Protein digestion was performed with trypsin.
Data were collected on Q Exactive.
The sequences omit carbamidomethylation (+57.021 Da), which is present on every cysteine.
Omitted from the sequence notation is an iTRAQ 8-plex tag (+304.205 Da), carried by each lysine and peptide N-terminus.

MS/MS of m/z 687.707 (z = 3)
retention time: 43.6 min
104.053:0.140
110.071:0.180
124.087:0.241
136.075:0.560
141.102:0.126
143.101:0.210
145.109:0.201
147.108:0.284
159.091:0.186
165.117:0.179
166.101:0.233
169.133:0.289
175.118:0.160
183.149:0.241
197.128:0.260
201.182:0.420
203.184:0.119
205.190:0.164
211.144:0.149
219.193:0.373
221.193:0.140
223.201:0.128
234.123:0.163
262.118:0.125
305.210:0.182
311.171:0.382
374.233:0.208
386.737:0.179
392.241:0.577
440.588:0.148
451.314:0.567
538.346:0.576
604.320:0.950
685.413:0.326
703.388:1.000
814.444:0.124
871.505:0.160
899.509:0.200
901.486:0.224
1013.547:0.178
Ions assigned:
169.133 int(VP-CO)
197.128 int(VP)
234.123 int(NF-CO)
262.118 int(NF)
305.210 cleaved tag
311.171 int(PVN)
392.241 b(1)
451.314 y(1)
538.346 y(2)
604.320 b(3)
685.413 y(3)
703.388 b(4)
899.509 b(6)
901.486 y(5)
1013.547 b(7)
Proposed peptides:
1. SPDVPVNFSEFSK	confident
Formula: C80[13C]14H145N21[15N]2O28
Calculated mass: 2060.1040 Da
Matched intensity: 53%
Backbone bonds with an ion: 9 of 12
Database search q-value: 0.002
Protein: High-mobility group box 2b (HMGB2b, X2BZT7)
Neutral mass: 2060.099 Da
Residues whose order the peaks leave open: P2-D3, P5-V6, S9-E10